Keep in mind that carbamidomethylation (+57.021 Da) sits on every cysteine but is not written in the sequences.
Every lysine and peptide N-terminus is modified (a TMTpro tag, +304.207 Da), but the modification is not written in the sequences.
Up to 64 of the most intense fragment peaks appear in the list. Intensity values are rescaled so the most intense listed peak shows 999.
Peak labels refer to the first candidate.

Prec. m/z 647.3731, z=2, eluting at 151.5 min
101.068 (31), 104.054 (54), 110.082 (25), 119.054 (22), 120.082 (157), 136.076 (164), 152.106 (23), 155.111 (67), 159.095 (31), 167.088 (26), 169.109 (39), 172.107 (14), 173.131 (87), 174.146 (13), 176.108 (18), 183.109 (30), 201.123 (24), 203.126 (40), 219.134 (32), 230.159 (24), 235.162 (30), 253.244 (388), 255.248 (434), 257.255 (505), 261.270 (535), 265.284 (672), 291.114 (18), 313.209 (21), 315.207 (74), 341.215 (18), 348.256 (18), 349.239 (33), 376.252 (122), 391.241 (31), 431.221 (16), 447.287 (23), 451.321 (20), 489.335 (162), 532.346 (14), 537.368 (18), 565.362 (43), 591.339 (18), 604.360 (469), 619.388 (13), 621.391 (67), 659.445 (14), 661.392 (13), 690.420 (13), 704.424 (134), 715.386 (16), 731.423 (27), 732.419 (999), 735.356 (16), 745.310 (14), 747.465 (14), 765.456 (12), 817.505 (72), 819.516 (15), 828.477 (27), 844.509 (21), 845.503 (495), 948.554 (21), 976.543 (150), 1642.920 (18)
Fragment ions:
732.419: b4
845.503: b5
604.360: b3
489.335: b2
976.543: b6
704.424: a4
376.252: b1
817.505: a5
104.054: imm. M
219.134: y2
828.477: b5-NH3
201.123: y2-H2O
948.554: a6
348.256: a1
715.386: b4-NH3
Top candidate: ALDQIMVTV 99%
Modified residues: only the fixed ones
Calculated monoisotopic mass: 1292.7335 Da
Backbone bonds with an ion: 7 of 8
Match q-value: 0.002
From protein: Iodotyrosine deiodinase 1 (Iyd, G3GU08)
Species: Cricetulus griseus
Observed mass: 1292.732 Da
Stretches of unproven order: T8-V9

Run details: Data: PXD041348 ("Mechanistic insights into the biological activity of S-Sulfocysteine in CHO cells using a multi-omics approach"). Organism: Cricetulus griseus. Sample conditions: run type: fraction series; strain: CHO-K1 GS; material: cells; extract: tryptic peptides, high pH reversed-phase fraction; fraction: fraction 3. The proteins underwent trypsin digestion. Tandem mass spectra were obtained on timsTOF Pro.